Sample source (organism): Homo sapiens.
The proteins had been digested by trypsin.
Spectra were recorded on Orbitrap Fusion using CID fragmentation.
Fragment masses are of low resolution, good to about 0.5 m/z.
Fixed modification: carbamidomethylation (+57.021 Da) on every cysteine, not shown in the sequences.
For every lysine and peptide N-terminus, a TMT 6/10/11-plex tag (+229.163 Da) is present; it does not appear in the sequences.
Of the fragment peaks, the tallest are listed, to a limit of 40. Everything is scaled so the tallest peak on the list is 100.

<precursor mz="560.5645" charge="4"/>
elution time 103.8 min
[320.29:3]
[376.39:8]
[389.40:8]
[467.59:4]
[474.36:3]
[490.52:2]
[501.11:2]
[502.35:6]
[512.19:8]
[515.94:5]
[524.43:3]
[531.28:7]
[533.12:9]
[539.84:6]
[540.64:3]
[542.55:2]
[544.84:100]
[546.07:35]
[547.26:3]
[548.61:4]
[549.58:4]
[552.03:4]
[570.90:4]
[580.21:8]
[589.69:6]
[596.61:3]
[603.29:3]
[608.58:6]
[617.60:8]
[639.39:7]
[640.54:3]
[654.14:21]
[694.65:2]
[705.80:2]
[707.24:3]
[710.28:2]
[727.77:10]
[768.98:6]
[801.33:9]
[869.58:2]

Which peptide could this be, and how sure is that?
QYADKLEFM(ox)HILTR
Match probability: 99%
Could also be: nothing close

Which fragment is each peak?
389.40 = y3, 502.35 = y4, 533.12 = b5^2, 639.39 = y5, 640.54 = y5 13C, 654.14 = b7^2, 707.24 = b4, 727.77 = b8^2, 801.33 = b9^2, 869.58 = b10^2

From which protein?
Caspase-3 (CASP3, P42574), residues 225 to 238.

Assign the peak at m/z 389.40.
The ion y3 accounts for m/z 389.40: the last 3 residues (LTR), charge 1+.